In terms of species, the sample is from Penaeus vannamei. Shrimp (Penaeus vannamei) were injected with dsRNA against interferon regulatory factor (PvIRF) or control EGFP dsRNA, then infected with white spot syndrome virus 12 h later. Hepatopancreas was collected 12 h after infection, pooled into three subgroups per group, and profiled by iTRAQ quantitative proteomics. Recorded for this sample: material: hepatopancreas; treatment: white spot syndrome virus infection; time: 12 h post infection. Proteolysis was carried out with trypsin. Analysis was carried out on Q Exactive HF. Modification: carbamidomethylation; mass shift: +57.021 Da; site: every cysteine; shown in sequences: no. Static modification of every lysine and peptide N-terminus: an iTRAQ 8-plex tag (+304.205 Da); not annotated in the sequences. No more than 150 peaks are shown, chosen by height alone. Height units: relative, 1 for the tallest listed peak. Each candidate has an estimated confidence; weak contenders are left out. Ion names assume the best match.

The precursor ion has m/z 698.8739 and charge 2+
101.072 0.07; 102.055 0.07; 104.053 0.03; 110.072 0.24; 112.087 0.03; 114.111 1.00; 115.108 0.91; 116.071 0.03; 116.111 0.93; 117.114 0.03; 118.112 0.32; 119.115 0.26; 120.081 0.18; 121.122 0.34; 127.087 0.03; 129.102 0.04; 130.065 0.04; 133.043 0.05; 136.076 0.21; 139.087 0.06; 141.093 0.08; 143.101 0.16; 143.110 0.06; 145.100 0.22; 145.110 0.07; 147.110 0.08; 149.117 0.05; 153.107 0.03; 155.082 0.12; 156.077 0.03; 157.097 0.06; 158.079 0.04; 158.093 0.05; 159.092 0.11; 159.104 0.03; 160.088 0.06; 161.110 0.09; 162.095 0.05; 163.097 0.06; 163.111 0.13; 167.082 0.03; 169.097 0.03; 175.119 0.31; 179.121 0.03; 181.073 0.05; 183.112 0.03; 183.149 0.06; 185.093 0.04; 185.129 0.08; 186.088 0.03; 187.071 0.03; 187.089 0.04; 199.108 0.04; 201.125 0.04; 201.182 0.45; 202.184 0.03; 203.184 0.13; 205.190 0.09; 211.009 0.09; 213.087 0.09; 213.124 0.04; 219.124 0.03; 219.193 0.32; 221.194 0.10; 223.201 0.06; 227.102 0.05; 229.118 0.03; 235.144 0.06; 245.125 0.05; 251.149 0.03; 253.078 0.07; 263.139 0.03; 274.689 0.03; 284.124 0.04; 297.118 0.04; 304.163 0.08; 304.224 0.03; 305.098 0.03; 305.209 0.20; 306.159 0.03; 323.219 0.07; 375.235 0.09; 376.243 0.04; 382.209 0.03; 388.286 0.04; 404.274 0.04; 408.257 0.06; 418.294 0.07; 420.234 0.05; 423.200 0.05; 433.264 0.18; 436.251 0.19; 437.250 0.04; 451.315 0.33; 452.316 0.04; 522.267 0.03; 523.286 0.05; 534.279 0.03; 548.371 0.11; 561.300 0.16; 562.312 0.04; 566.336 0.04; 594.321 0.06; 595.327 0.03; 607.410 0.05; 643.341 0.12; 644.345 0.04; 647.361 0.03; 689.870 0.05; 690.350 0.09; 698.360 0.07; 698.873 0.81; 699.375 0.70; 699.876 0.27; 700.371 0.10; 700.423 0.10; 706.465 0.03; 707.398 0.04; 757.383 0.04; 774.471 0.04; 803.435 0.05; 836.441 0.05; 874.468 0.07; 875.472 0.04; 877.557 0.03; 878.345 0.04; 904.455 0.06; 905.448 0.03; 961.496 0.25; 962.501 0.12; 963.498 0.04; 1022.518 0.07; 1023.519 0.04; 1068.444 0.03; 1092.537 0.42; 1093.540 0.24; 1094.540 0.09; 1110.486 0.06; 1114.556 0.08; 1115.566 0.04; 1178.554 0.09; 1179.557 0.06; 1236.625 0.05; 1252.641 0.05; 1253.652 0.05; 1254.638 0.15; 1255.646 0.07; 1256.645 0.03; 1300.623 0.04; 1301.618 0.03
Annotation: immonium E 102.055, immonium M 104.053, immonium R-NH3 112.087, tag reporter 114.111, tag reporter 115.108, tag reporter 116.111, tag reporter 117.114, tag reporter 118.112, tag reporter 119.115, tag reporter 121.122, y1-NH3 158.093, y1 175.119, y2-NH3 245.125, y3 375.235, a1 408.257, b1 436.251, b1 M+1 437.250, b2 523.286, y5 561.300, a3 566.336, b3 594.321, b3 M+1 595.327, p-H2O++ 689.870, y6 690.350, p++ 698.873, p++ M+1 699.375, p++ M+2 699.876, p++ M+3 700.371, b4 707.398, y7 803.435, b5 836.441, y8 874.468, y8 M+1 875.472, y9 961.496, y9 M+1 962.501, y9 M+2 963.498, b7 1022.518, b7 M+1 1023.519
Putative peptide: MSALEGEISR (0.99)
Mass error: -0.2 ppm; Bond coverage: 7 of 9; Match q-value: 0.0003; Measured neutral mass: 1395.733 Da